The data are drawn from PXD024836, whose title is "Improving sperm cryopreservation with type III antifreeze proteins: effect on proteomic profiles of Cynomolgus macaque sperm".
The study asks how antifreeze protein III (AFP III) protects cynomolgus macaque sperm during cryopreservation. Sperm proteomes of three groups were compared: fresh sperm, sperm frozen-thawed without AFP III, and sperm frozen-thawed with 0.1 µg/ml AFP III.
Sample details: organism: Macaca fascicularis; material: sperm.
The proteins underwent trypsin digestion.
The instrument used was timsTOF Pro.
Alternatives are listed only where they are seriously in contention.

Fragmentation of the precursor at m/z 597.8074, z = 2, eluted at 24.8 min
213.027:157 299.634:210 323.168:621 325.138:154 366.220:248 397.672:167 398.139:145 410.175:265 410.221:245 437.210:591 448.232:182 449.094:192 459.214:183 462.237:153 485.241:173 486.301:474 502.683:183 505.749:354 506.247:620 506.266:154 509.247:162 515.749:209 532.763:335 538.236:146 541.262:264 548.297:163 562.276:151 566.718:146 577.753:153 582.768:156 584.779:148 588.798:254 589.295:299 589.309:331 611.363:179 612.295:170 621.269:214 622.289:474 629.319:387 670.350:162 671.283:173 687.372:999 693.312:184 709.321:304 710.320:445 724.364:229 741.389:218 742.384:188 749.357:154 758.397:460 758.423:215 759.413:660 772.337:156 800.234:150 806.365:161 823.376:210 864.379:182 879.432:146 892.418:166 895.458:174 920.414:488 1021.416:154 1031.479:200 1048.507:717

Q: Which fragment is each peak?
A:
- 687.37: y6
- 1048.51: b10
- 437.21: b4
- 920.41: b9
- 486.30: y4
- 622.29: b6
- 505.75: y9(2+)
- 709.32: b7
- 589.30: precursor-NH3(2+)
- 410.18: internal HANS
- 541.26: y10(2+)
- 588.80: precursor-H2O(2+)
- 741.39: y7-NH3
- 515.75: b10-H2O(2+)
- 1031.48: b10-NH3
- 448.23: y8(2+)
- 895.46: y8
- 892.42: a9
- 670.35: y6-NH3
- 806.37: b8

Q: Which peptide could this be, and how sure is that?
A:
  LADHANSPNKK (99%)

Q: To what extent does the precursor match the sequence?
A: The expected m/z is 597.8149, making the error -12.6 ppm.

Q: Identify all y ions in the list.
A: y4, y6, y8, y9 and y10.

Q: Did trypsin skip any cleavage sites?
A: The peptide has 1, after K10.

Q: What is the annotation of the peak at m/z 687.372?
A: m/z 687.372 is y6: the last 6 residues (NSPNKK), charge 1+.